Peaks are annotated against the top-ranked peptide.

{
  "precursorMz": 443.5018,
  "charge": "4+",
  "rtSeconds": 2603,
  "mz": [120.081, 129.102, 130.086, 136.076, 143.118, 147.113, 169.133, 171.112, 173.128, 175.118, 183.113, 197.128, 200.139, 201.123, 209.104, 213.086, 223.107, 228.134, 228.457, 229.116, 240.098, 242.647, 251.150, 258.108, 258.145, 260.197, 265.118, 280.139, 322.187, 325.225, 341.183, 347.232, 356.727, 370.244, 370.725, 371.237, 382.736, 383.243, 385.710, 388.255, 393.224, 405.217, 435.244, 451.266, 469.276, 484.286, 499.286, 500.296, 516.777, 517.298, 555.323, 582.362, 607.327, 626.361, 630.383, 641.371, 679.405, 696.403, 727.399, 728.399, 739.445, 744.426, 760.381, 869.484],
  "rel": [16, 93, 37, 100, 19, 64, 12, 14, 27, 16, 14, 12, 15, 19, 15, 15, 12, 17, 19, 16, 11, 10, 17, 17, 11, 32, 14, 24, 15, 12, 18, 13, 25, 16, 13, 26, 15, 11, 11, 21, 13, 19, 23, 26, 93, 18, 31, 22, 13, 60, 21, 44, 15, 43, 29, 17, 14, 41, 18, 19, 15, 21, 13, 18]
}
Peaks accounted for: 147.113 = y1 +K | 347.232 = y3 +LS | 484.286 = y4 +H | 242.647 = y4^2+ | 555.323 = y5 +A | 626.361 = y6 +A | 739.445 = y7 +L | 641.371 = b6 | 370.725 = b7^2+ +V | 869.484 = b8 +E | 435.244 = b8^2+ | 516.777 = b9^2+ +Y | 129.102 = y1-H2O | 130.086 = y1-NH3 | 280.139 = internal AAH | 322.187 = internal AHL | 393.224 = internal LAAH | 136.076 = imm Y
Assignment: RKPSTAVEYLAAHLSK (confidence 0.98)
Modified residues: none
Precursor error: -0.4 ppm
Intensity explained: 36%
Backbone bonds with an ion: 9 of 15
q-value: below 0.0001
Protein: GATOR2 complex protein WDR59 (WDR59, Q6PJI9)
Location: 178-193
Taxon: Homo sapiens
Order not shown by the fragments: R1-A6, L14-S15
Further peaks fit a co-eluting peptide: KPVGSLNIEQLK (3+), giving 260.197 = y2 | 325.225 = b3 | 388.255 = y3 | 469.276 = b5 | 517.298 = y4 | 582.362 = b6 | 630.383 = y5 | 696.403 = b7 | 744.426 = y6

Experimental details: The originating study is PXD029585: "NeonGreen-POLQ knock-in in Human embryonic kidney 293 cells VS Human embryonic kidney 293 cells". The sample is from Homo sapiens. The proteins had been digested by trypsin. Mass spectrometer: Orbitrap Exploris 480. Fragmentation method: HCD.